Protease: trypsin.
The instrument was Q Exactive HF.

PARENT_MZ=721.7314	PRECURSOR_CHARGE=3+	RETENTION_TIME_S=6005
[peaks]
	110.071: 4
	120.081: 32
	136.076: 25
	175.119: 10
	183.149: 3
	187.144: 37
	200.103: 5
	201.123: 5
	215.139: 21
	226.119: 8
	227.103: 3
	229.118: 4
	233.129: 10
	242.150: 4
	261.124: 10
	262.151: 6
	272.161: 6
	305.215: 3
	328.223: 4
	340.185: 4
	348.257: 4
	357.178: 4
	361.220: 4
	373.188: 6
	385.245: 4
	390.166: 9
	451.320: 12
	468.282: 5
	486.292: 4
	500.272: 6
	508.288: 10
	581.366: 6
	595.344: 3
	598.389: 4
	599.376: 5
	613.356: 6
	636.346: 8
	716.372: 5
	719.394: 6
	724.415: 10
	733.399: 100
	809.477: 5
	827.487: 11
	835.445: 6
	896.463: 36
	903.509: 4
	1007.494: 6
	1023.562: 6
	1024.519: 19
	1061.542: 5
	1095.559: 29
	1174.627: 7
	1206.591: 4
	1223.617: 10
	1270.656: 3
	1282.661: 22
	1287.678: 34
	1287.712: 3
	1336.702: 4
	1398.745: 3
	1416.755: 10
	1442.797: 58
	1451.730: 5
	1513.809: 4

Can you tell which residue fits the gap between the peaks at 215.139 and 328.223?
They sit 113.084 apart, and that matches leucine or isoleucine (L/I) (residue mass 113.084).

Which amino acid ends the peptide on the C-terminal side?
R, that is, arginine.

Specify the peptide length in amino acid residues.
Peptide length = 19 residues.

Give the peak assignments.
{"y1+": 175.119, "y2+": 262.151, "y3+": 361.220, "y4+": 508.288, "y5+": 636.346, "y6+": 733.399, "y7+": 896.463, "y8+": 1024.519, "y9+": 1095.559, "y10+": 1223.617, "y11+": 1336.702, "y12+": 1451.730, "b2+": 215.139, "b3+": 328.223, "b5+": 486.292, "b6+": 599.376, "b8+": 827.487, "y6-NH3+": 716.372, "y8-NH3+": 1007.494, "y10-NH3+": 1206.591, "b5-H2O+": 468.282, "b6-H2O+": 581.366, "b8-H2O+": 809.477, "a2+": 187.144, "QA internal": 200.103, "LD-CO internal": 201.123, "PQ internal": 226.119, "LD internal": 229.118, "YP-CO internal": 233.129, "LQ internal": 242.150, "YP internal": 261.124, "LTG internal": 272.161, "DLQ internal": 357.178, "PQF internal": 373.188, "LLTG internal": 385.245, "Imm-F": 120.081, "Imm-Y": 136.076}

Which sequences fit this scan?
1. TLLTGLLDLQAQYPQFVSR (prob. 99%)

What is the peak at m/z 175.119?
m/z 175.119 is due to y1+, that is, the last residue (R), charge 1+.

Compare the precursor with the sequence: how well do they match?
Compared with the calculated m/z (721.7318), the error amounts to -0.5 ppm.

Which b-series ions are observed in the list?
b2, b3, b5, b6 and b8.